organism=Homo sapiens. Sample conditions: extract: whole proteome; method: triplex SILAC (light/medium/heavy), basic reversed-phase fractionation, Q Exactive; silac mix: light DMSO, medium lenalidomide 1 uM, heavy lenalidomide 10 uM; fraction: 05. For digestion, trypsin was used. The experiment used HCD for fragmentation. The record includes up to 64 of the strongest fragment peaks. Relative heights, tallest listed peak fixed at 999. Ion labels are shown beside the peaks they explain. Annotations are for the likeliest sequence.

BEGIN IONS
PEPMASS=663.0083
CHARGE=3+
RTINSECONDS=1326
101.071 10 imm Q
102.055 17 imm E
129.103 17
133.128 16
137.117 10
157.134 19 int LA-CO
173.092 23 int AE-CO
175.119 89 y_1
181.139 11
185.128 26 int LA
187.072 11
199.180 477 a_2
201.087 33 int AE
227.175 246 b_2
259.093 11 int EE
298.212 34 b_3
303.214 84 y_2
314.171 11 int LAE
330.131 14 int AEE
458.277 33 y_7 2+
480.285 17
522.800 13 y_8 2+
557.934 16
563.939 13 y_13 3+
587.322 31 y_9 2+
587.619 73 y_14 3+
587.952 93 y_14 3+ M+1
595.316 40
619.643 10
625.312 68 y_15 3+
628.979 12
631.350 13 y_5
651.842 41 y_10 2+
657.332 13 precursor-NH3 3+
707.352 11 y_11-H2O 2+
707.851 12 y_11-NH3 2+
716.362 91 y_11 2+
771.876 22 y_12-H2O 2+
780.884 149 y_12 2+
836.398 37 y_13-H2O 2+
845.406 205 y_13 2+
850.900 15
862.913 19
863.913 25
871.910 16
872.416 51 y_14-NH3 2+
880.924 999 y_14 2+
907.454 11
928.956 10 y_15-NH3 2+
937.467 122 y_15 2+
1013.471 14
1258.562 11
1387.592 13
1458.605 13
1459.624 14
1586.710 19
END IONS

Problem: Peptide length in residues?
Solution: 16 residues in total.

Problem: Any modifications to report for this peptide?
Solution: No reportable modification.

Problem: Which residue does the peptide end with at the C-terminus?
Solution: Arginine, symbol R.

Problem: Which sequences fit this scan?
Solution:
- LLAEEEEEEKRQAEKR, 0.99